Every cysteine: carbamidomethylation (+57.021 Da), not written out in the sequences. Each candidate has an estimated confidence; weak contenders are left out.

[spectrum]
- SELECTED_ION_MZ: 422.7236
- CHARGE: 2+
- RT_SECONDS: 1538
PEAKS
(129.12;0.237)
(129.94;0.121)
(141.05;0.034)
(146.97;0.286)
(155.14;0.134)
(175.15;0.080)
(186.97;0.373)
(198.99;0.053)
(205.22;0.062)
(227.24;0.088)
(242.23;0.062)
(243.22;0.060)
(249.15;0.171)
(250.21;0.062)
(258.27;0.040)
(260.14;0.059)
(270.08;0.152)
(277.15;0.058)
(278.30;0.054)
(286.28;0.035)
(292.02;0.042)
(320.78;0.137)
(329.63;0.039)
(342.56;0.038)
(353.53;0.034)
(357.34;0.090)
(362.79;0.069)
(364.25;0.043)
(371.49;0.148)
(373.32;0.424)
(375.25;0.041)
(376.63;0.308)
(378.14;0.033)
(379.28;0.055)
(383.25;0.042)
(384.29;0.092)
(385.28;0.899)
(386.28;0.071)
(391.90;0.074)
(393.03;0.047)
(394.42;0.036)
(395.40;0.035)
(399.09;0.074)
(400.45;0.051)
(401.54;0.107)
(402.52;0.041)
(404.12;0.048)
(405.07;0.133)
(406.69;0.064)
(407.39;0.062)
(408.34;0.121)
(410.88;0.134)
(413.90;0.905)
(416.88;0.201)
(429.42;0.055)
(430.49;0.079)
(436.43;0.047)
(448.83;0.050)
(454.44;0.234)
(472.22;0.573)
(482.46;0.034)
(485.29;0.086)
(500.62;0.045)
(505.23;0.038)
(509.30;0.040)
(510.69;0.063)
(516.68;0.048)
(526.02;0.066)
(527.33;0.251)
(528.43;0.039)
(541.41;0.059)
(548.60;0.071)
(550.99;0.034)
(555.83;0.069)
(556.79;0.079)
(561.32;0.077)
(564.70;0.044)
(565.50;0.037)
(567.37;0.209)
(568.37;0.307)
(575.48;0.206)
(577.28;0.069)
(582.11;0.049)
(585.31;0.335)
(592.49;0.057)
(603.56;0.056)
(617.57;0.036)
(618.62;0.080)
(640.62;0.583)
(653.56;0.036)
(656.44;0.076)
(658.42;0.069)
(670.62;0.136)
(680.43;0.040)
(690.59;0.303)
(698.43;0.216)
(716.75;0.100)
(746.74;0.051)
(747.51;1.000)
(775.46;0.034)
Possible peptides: {"PGDSDIIK": 0.80, "PGDDTVLK": 0.20}
Another sequence also explains some of the peaks.
Measured neutral mass: 843.433 Da
Fragment ions, assuming the first: y7 = 747.51, precursor-18^2 = 413.90, b5 = 472.22, y3 = 373.32, b6 = 585.31, y6 = 690.59, y1 = 146.97, y1-18 = 129.12, b7 = 698.43, b6-18 = 567.37, y5 = 575.48, b3 = 270.08, b2 = 155.14, b4 = 357.34, y2 = 260.14, b7-18 = 680.43

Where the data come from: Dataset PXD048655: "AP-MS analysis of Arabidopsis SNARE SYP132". The sample was taken from Arabidopsis thaliana. Cleaved with trypsin. Spectra were acquired by CID fragmentation; the instrument was LTQ Orbitrap Elite. Fragment masses are of low resolution, good to about 0.5 m/z.